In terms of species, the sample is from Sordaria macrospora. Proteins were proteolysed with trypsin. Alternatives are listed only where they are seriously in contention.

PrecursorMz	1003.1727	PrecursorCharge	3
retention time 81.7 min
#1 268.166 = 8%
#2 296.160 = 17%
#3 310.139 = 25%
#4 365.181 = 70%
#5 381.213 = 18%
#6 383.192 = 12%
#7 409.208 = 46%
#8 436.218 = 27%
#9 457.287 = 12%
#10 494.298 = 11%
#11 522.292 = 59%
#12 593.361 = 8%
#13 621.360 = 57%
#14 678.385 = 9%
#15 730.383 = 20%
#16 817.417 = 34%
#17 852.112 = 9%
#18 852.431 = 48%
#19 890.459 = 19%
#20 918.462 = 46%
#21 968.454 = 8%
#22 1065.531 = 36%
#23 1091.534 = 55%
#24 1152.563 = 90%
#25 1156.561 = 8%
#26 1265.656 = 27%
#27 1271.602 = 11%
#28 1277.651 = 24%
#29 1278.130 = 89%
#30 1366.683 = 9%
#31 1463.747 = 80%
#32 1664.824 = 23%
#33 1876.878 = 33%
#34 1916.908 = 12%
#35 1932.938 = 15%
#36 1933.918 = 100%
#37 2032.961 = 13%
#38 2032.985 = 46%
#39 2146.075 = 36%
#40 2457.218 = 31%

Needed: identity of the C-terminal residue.
Lysine, written K.

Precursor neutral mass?
In daltons, 3006.496, from (m/z − 1.00728) × 3.

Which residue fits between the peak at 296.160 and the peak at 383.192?
The step is 87.032; serine (S) has residue mass 87.032 and matches it.

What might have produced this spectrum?
[-17.0265]-QLASAPPDVIVGPDSNPTLSFTSGSEGRPK
Probability correct: 99%

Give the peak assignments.
268.166  a3
296.160  b3
310.139  int(PPD)
365.181  b4-H2O
383.192  b4
409.208  y8^2
436.218  b5-H2O
457.287  y4
522.292  int(PPDVI)
621.360  int(PPDVIV)
730.383  y7
817.417  y8
918.462  y9
1065.531  y10
1152.563  y11
1265.656  y12
1277.651  y25^2
1366.683  y13
1463.747  y14
1664.824  y16
1916.908  y19-NH3
1933.918  y19
2032.985  y20
2146.075  y21
2457.218  y24